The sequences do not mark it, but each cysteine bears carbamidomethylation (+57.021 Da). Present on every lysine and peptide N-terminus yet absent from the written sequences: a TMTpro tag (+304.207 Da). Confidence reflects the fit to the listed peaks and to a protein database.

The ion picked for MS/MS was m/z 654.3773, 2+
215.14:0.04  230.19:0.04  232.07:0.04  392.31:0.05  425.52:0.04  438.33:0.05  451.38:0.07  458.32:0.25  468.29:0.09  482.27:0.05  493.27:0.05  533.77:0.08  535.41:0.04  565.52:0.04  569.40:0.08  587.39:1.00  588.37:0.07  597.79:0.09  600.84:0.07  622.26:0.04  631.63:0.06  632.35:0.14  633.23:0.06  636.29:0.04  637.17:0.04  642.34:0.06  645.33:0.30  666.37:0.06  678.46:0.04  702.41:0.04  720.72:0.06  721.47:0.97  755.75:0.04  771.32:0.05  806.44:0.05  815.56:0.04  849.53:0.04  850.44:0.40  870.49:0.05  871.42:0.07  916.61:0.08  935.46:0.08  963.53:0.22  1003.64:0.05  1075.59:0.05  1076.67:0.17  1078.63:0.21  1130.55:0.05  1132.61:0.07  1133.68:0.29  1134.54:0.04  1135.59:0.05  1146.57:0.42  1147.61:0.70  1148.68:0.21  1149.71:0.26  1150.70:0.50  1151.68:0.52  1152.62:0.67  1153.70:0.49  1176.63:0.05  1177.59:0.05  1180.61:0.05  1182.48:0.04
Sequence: STLDELLGR 99%
PTMs: only the fixed ones; Theoretical neutral mass: 1306.7417 Da; Error: -1.3 ppm; Intensity explained: 40%; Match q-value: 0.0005
Peak annotations: 232.07 is y2 | 458.32 is y4 | 587.39 is y5 | 702.41 is y6 | 815.56 is y7 | 916.61 is y8 | 392.31 is b1 | 493.27 is b2 | 721.47 is b4 | 850.44 is b5 | 963.53 is b6 | 1076.67 is b7 | 1133.68 is b8 | 215.14 is y2-NH3 | 569.40 is y5-H2O | 645.33 is prec-H2O 2+ | 1134.54 is b8 isotope

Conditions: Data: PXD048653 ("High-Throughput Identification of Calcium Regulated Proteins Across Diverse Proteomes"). Source organism: Homo sapiens. HEK293T lysate mixed with EGTA, CaCl2, MgCl2 or both, heated 42-62 °C, soluble fraction collected; reduced, alkylated, SP3 cleanup, LysC/trypsin digestion, TMTpro labelling, fractionation; Orbitrap Eclipse LC-MS/MS. Sample conditions: strain: HEK293T; material: cell lysate, soluble fraction after heating; treatment: thermal gradient 42-62 °C (PISA); fraction: 3. For digestion, trypsin was used. For these measurements the instrument was Orbitrap Eclipse and fragmentation was done by CID. Expect fragment mass errors of up to 0.5 m/z.